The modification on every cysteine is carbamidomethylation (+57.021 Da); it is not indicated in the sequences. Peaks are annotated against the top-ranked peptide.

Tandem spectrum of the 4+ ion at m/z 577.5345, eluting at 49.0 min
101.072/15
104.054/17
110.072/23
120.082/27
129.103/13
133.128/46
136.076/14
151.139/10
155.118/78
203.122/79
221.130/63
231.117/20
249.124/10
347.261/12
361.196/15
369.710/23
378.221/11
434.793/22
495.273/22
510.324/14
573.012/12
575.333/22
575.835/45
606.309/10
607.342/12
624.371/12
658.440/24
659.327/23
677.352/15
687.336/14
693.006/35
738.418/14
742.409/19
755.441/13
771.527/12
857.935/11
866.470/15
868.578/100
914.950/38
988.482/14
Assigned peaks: y5+ = 606.31, y6+ = 677.35, y13++ = 742.41, y13+++ = 495.27, y16++ = 914.95, y17++ = 988.48, y17+++ = 659.33, y18+++ = 693.01, b2+ = 231.12, y1-H2O+ = 129.10, a2+ = 203.12, immonium M = 104.05, immonium H = 110.07, immonium F = 120.08
Likeliest peptide: VMTFDDDIRVPFGHAHNHAK [0.90]
Share of listed intensity explained: 36%; Protein: Armadillo repeat-containing protein 6 (ARMC6, Q6NXE6); Position in protein: 248-267; Neutral mass: 2306.109 Da; Order taken from the database: V1-M2, I8-H14, H16-K20

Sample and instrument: In terms of species, the sample is from Homo sapiens. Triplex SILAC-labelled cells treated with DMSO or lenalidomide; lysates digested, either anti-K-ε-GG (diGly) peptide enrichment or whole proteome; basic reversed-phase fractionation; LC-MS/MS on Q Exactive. Sample details: extract: whole proteome; method: triplex SILAC (light/medium/heavy), basic reversed-phase fractionation, Q Exactive; silac mix: light DMSO, medium lenalidomide 1 uM, heavy lenalidomide 10 uM; fraction: 14. The sample was digested using trypsin. MS/MS fragmentation: HCD.